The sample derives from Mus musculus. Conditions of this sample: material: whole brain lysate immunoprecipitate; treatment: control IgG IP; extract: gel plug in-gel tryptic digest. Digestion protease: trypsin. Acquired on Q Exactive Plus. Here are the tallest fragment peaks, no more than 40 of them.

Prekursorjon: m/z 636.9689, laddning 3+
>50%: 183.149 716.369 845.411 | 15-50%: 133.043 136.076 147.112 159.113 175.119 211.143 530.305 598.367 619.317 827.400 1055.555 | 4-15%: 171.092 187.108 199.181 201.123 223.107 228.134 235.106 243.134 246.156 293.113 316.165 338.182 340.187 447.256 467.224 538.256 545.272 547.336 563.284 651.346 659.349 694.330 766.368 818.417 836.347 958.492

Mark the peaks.
175.119 [y1], 246.156 [y2], 530.305 [y5], 659.349 [y6], 716.369 [y7], 845.411 [y8], 958.492 [y9], 1055.555 [y10], 235.106 [b2], 563.284 [b5], 694.330 [b6], 827.400 [y8-18], 316.165 [b3-18], 545.272 [b5-18], 836.347 [b7-18], 159.113 [int. SV-28], 183.149 [int. PI-28], 187.108 [int. SV], 211.143 [int. PI], 228.134 [int. VQ], 243.134 [int. IE], 340.187 [int. PIE], 133.043 [Imm-C(cam)]

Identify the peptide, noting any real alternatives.
FSVQTMC[Carbamidomethyl]PIEGEGNIAR
Posterior probability: 0.99
Next best: n/a

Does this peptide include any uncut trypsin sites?
No missed sites.

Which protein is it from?
Aminoacyl tRNA synthase complex-interacting multifunctional protein 2 (Aimp2, Q8R010), residues 199 to 215.

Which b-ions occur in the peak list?
b2, b5 and b6.